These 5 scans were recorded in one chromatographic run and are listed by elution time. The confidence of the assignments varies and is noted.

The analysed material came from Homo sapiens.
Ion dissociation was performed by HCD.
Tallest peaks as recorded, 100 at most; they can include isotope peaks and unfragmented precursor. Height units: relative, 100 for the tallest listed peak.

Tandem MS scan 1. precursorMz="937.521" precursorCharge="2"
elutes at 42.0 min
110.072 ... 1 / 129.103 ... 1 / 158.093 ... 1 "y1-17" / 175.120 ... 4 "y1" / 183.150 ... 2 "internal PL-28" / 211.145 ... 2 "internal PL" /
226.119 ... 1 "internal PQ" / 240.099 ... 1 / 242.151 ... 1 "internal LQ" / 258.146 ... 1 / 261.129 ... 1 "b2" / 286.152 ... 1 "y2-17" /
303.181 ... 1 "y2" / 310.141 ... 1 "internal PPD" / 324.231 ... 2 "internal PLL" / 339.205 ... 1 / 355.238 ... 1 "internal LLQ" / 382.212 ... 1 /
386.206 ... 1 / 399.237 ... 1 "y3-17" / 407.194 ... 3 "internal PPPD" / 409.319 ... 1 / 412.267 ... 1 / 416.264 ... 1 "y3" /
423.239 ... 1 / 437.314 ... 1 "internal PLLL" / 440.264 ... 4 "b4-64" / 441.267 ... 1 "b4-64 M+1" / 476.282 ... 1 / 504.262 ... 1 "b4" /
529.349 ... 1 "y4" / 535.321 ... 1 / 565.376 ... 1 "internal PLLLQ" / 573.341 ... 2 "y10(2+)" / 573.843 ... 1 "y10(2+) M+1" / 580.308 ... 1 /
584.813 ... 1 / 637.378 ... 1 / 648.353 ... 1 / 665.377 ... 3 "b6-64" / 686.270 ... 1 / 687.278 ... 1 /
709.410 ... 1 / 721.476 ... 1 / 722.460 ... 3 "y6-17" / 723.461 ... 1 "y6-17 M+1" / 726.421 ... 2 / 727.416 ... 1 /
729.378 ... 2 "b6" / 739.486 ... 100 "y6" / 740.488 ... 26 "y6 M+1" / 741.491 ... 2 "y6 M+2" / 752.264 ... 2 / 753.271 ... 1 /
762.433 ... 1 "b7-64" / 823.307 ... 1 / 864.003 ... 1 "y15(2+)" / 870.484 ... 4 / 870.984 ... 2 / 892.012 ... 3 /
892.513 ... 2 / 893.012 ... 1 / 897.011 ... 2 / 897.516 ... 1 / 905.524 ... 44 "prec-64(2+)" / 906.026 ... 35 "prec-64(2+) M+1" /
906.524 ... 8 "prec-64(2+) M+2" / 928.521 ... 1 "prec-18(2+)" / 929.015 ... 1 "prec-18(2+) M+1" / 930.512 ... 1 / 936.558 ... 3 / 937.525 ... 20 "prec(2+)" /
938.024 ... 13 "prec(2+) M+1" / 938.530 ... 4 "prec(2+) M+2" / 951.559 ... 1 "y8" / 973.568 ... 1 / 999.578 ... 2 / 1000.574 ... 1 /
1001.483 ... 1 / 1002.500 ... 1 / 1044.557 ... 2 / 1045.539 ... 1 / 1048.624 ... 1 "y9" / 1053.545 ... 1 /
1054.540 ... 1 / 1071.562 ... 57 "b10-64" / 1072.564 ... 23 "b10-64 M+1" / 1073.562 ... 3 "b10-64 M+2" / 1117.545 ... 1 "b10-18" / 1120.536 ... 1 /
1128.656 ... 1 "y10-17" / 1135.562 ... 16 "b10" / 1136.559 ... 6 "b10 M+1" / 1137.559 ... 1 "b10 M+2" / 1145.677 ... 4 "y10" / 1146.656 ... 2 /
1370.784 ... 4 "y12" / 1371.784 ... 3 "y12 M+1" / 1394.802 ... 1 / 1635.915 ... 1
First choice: M[Oxidation]LSRPQPPPDPLLLQR
Confidence in the match: 90%
Other contenders: none close
Matched intensity: 89%
Neutral mass: 1873.027 Da

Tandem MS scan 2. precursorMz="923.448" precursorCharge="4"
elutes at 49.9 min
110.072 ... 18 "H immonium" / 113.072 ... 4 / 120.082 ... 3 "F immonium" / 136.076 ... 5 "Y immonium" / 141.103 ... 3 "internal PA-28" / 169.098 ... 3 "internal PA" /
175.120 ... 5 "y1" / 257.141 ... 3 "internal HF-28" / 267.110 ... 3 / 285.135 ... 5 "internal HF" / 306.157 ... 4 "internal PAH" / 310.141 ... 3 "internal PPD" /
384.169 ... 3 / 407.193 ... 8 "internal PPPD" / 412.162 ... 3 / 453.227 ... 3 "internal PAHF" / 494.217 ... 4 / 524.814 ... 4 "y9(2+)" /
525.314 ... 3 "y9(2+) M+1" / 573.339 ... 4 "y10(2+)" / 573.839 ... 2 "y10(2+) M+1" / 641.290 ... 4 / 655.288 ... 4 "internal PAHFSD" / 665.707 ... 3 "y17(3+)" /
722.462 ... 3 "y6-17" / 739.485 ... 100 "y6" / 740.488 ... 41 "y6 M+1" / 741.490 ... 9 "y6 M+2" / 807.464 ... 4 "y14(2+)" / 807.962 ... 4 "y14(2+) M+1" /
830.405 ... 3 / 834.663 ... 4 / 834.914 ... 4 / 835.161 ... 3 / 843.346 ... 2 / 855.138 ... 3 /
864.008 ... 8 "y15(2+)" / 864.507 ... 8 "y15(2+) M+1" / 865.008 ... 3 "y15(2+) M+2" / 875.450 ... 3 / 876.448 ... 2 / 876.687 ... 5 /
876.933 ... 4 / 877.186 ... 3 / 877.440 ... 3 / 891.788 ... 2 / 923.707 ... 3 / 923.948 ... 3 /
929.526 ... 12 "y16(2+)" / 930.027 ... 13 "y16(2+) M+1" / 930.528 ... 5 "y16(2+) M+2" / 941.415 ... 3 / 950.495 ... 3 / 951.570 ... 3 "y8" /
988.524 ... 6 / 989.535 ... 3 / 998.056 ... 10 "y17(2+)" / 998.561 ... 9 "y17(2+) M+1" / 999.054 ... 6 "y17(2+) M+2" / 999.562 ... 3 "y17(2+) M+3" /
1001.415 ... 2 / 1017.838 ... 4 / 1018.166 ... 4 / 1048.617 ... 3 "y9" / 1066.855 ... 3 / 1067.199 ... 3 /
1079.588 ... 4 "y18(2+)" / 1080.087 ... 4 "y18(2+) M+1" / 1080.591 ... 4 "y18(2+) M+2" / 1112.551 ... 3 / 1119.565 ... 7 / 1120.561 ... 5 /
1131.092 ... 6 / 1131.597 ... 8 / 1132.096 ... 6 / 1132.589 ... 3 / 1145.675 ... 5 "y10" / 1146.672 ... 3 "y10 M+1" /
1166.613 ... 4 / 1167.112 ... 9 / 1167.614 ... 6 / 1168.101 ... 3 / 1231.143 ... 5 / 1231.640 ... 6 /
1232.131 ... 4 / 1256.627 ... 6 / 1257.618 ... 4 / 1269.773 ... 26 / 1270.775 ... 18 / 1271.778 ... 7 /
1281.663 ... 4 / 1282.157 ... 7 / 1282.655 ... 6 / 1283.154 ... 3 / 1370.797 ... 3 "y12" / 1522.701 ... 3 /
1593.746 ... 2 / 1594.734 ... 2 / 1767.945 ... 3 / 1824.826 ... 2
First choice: MPAHFSDSAQTEAC[Carbamidomethyl]YHMLSRPQPPPDPLLLQR
Confidence in the match: 90%
Other contenders: none close
Matched intensity: 57%
Neutral mass: 3689.763 Da

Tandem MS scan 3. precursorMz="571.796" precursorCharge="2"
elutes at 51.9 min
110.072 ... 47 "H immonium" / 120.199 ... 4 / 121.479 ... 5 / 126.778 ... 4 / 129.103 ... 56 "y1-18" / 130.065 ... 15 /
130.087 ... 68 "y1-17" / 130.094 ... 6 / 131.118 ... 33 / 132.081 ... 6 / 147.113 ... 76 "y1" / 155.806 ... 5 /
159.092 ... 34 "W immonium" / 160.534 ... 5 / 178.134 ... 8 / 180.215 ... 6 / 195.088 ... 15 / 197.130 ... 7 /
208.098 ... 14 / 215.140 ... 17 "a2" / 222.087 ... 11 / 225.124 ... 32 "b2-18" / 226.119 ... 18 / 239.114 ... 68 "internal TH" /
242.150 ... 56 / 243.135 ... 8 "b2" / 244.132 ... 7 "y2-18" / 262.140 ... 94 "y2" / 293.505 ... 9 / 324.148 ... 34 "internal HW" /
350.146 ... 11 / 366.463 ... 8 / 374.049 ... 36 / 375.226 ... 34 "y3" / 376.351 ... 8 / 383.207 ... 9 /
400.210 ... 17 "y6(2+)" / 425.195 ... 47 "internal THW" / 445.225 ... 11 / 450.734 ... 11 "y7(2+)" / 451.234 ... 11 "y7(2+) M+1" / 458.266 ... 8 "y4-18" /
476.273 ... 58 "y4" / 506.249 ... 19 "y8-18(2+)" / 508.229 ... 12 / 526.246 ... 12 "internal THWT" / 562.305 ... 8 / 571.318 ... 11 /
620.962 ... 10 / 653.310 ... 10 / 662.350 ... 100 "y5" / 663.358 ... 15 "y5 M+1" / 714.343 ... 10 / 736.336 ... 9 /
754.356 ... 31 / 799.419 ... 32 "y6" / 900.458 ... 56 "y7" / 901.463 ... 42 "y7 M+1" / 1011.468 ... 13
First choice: LQ[Deamidated]THWTLDK
Confidence in the match: 80%
Other contenders: LQTHWTLDK isolated at M+1 15%
Neutral mass: 1141.577 Da

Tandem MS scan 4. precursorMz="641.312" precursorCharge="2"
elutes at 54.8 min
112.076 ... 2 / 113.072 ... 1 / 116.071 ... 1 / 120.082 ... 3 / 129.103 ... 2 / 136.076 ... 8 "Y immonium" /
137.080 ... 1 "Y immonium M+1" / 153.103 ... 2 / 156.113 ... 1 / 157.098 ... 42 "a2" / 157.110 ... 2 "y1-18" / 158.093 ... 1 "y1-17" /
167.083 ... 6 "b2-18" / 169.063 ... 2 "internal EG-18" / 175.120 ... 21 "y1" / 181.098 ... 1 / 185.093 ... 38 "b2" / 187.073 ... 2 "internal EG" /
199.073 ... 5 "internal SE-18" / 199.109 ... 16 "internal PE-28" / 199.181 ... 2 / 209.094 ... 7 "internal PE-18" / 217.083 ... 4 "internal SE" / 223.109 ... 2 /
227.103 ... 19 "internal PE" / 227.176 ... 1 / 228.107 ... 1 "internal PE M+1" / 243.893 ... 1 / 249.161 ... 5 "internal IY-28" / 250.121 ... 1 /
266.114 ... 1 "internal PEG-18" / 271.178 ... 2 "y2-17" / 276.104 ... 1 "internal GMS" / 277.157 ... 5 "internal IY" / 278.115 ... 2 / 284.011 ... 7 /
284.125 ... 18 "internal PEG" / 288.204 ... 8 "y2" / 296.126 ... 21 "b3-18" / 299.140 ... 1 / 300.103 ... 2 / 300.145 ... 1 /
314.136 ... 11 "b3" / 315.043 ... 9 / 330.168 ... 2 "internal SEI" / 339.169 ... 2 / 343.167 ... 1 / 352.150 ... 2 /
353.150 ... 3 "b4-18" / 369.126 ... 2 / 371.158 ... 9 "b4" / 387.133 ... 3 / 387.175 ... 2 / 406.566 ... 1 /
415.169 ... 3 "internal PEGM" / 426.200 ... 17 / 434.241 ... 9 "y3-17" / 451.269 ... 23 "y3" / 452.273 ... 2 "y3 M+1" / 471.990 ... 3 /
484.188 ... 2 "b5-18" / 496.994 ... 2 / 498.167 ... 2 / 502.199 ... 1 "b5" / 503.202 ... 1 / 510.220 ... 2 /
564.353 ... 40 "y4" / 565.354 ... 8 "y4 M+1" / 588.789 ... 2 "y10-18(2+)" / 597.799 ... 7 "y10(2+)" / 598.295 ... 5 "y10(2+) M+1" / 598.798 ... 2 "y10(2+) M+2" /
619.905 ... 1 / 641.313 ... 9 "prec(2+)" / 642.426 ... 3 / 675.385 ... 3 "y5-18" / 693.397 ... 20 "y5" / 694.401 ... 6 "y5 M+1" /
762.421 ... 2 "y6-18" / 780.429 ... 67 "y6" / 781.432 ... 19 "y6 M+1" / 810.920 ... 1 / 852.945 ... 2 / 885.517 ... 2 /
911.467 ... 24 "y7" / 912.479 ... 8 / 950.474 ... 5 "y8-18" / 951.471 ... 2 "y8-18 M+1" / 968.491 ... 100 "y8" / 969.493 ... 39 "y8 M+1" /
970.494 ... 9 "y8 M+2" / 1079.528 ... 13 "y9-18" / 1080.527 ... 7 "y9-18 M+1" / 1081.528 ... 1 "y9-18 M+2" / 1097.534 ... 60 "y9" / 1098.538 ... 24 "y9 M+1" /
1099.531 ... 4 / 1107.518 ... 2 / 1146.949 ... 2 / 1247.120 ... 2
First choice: SPEGMSEIYLR
Confidence in the match: 99%
Other contenders: none close
Matched intensity: 88%
Neutral mass: 1280.609 Da

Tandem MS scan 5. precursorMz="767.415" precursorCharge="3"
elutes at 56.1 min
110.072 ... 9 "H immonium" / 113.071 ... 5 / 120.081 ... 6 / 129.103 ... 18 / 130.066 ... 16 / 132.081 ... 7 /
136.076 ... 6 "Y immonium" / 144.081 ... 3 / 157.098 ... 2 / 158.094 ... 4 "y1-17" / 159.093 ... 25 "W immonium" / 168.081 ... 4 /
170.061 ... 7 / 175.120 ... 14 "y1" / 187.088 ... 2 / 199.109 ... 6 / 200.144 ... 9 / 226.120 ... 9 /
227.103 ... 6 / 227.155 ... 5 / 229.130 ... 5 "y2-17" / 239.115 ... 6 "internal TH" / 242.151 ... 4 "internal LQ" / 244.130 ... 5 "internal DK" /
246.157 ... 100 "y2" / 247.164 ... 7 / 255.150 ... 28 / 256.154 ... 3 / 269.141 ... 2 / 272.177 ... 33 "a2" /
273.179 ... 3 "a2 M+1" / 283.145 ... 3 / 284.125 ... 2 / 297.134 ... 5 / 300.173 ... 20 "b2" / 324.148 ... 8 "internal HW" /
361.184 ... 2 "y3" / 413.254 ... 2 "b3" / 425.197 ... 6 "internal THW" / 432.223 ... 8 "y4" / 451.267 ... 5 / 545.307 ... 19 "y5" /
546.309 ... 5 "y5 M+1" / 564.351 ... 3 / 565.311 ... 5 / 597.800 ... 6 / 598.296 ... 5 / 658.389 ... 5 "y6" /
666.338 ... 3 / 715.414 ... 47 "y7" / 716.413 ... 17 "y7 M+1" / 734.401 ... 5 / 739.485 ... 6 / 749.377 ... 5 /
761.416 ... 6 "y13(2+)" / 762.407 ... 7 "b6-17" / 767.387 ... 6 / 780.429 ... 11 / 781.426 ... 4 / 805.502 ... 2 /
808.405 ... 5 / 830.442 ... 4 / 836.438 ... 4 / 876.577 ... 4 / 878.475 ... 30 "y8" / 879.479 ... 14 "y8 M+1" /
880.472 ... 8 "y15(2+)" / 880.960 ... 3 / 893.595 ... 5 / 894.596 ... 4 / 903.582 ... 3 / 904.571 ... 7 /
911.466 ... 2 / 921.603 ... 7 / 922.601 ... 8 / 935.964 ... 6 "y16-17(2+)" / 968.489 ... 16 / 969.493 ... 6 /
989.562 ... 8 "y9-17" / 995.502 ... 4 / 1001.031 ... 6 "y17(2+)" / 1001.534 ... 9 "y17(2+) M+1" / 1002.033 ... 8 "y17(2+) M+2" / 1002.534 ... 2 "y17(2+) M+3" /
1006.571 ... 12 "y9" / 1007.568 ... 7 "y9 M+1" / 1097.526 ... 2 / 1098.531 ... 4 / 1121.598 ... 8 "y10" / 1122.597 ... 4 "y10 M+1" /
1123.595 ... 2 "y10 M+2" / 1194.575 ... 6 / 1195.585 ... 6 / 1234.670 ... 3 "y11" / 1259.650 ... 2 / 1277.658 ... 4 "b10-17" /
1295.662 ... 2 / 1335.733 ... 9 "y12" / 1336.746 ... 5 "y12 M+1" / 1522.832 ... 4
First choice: WLLQTHWTLDKYGILADAR
Confidence in the match: 99%
Other contenders: none close
Matched intensity: 61%
Neutral mass: 2299.223 Da